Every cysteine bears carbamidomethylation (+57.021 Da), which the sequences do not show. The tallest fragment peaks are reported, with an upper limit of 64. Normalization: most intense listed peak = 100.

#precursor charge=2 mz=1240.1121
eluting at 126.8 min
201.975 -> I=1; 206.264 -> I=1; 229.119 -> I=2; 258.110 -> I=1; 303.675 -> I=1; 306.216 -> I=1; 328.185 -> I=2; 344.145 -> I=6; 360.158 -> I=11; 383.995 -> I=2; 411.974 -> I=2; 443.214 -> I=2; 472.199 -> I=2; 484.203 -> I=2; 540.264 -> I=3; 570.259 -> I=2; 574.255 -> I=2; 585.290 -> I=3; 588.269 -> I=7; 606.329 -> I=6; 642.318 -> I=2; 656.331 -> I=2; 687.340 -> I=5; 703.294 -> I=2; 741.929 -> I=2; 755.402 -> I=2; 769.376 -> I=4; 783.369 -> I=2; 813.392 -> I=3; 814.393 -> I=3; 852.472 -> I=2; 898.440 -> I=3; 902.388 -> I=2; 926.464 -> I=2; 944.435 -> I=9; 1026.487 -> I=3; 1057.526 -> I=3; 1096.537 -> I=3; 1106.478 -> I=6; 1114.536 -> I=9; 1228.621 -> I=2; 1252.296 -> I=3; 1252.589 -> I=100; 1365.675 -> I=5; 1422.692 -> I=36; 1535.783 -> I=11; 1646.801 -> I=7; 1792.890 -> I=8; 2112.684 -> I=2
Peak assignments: 229.119 is int(DL), 258.110 is int(EQ), 328.185 is int(LDV), 344.145 is int(DLD), 360.158 is b3, 443.214 is int(DLDV), 484.203 is int(PEQE), 570.259 is b5-H2O, 588.269 is b5, 606.329 is y5, 687.340 is b6, 898.440 is y7, 944.435 is b8, 1026.487 is y8, 1057.526 is b9, 1096.537 is b10-H2O, 1114.536 is b10, 1252.589 is y10, 1365.675 is y11, 1422.692 is y12, 1535.783 is y13, 1646.801 is y14-NH3, 1792.890 is y15
ID: LMDLDVEQLGIPEQEYSCVIK
Estimated confidence: 99%
Monoisotopic mass: 2478.2022 Da | Precursor error: +3.0 ppm | Share of listed intensity explained: 81% | Bonds covered: 10 of 20 | Protein match: Proliferating cell nuclear antigen (Pcna, P17918) | Residues: 118-138 | Organism: Mus musculus | Observed mass: 2478.210 Da

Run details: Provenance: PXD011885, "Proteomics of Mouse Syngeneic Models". Sample organism: Mus musculus. The sample: strain: MC38; tumor type: colorectal cancer; extract: membrane-enriched fraction. The proteins underwent trypsin digestion. Spectra were recorded on Q Exactive using HCD fragmentation.